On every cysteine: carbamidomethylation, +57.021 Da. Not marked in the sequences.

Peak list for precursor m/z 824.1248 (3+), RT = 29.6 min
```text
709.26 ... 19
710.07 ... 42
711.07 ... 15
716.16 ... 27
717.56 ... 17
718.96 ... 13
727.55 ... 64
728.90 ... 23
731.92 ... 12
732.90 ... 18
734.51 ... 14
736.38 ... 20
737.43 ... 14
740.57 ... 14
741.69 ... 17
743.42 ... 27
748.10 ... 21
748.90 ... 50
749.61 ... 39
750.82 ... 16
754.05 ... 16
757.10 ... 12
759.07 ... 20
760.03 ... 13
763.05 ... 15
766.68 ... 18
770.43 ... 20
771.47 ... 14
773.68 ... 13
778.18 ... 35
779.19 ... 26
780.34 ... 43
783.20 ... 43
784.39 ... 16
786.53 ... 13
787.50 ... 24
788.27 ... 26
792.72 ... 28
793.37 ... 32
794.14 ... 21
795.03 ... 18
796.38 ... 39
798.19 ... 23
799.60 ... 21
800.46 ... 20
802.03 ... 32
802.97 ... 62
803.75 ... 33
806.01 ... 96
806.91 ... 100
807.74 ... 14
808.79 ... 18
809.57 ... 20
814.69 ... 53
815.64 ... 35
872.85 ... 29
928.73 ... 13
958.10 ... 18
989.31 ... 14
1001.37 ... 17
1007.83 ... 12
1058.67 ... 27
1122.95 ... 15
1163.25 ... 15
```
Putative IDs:
1) ILKDSGLAIEPAATM[Oxidation]AEGAQKIVK [0.90]
Chemical formula: C108H188N28O35S | Calculated mass: 2469.3513 Da | Precursor mass error: +0.5 ppm | Share of listed intensity explained: 15% | Backbone bonds with an ion: 7 of 23 | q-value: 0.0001 | Taxon: Staphylococcus aureus | Residues whose order the peaks leave open: D4-L7, A8-I9, P11-E17, G18-A19, Q20-K24
What each peak is: 716.16 [y14^2]; 727.55 [b7]; 743.42 [y7]; 748.90 [y22^3]; 780.34 [y15^2]; 928.73 [b19^2]; 1058.67 [y21^2]

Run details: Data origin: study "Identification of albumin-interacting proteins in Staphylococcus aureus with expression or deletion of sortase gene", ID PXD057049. Organism of origin: Staphylococcus aureus. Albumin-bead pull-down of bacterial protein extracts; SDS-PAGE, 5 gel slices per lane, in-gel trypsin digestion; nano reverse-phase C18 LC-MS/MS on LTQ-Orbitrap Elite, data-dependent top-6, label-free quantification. Sample conditions: genotype: srtA deletion; treatment: albumin bait; extract: albumin pull-down. Peptides were generated by digestion with trypsin. MS/MS on LTQ Orbitrap Elite, fragmentation by CID. Fragment tolerance: 0.5 m/z.